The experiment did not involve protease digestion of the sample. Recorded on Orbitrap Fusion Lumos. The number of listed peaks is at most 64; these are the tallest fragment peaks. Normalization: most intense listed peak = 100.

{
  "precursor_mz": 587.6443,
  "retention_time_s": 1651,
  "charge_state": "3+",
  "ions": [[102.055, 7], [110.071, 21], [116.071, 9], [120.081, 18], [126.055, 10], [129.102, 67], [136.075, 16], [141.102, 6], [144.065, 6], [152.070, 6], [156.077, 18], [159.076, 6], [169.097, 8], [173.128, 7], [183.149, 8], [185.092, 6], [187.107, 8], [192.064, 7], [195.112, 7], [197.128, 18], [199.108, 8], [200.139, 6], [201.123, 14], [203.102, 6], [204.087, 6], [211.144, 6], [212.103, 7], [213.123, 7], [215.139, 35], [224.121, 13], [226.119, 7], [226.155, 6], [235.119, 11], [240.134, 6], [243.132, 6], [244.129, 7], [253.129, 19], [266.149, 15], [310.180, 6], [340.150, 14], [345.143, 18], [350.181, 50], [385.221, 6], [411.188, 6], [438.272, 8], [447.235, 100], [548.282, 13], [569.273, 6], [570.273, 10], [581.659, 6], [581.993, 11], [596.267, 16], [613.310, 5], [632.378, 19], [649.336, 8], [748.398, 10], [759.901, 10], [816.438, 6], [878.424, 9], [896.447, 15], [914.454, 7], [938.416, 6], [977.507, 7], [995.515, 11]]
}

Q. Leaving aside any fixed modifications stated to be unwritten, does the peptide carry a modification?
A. None.

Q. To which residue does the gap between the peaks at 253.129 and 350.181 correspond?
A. The difference is 97.052, which corresponds to proline (P), residue mass 97.053.

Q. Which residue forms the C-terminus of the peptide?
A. That is histidine (H).

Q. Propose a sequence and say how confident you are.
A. {"ELDANAAKTVVTTPPPH": 0.99}

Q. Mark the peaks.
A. {"447.235": "y(4)", "350.181": "y(3)", "215.139": "a(2)", "110.071": "H immonium", "253.129": "y(2)", "156.077": "y(1)", "596.267": "b(6)-H2O", "896.447": "b(9)-H2O", "201.123": "TV internal", "340.150": "b(3)-H2O", "224.121": "y(4)++", "548.282": "y(5)", "995.515": "b(10)-H2O", "235.119": "y(2)-H2O", "759.901": "y(15)++", "748.398": "y(7)", "649.336": "y(6)", "199.108": "TP internal", "195.112": "PP internal", "102.055": "a(1)", "914.454": "b(9)", "173.128": "TV-CO internal", "243.132": "b(2)", "411.188": "b(4)-H2O", "200.139": "AK internal", "203.102": "TT internal", "185.092": "TT-H2O internal", "816.438": "y(16)++", "385.221": "NAAK internal"}

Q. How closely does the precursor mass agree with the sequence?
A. Referenced to the computed m/z of 587.6441, the error is +0.3 ppm.

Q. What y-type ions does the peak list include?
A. y1, y2, y3, y4, y5, y6, y7, y15 and y16.